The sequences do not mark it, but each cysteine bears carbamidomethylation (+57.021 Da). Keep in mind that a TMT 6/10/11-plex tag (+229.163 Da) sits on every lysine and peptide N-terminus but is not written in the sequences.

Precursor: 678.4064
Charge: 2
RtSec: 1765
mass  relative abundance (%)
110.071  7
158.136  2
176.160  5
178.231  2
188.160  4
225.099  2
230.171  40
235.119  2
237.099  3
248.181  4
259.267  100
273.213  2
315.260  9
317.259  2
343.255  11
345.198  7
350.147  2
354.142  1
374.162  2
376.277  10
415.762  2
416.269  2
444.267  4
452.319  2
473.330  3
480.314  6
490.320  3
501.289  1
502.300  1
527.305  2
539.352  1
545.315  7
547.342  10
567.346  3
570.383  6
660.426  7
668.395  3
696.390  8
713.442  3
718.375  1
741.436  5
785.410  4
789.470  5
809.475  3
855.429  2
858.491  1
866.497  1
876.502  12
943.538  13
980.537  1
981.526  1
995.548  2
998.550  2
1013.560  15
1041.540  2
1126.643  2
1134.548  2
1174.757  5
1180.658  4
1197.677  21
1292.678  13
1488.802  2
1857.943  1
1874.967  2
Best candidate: IHSEIGNK - very strong
Chemical formula: C54[13C]8H104N14[15N]2O17 | Monoisotopic mass: 1354.7974 Da | Precursor error: +0.6 ppm | Intensity explained: 39% | Bonds covered: 7 of 7 | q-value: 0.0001 | Protein: GTP pyrophosphokinase (relA, O54408) | Location: 419-426 | Taxon: Bacillus subtilis | Neutral mass: 1354.798 Da | Stretches of unproven order: none
Identified fragments: 110.071 [H immonium]; 230.171 [intact tag]; 315.260 [a1+]; 343.255 [b1+]; 354.142 [int HSE]; 376.277 [y1+]; 452.319 [a2+]; 480.314 [b2+]; 490.320 [y2+]; 539.352 [a3+]; 547.342 [y3+]; 567.346 [b3+]; 660.426 [y4+]; 668.395 [a4+]; 696.390 [b4+]; 789.470 [y5+]; 809.475 [b5+]; 858.491 [y6-H2O+]; 866.497 [b6+]; 876.502 [y6+]; 980.537 [b7+]; 995.548 [y7-H2O+]; 1013.560 [y7+]

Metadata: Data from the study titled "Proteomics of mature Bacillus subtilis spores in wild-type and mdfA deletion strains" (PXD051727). The sample was obtained from Bacillus subtilis PY79. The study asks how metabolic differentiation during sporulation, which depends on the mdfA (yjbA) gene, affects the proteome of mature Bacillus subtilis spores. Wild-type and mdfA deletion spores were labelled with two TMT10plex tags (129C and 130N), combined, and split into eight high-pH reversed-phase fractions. The sample: strain: PY79; material: mature spores; extract: high pH reversed-phase peptide fraction; fraction: 4. The protease here was trypsin. Mass spectrometer: Orbitrap Fusion.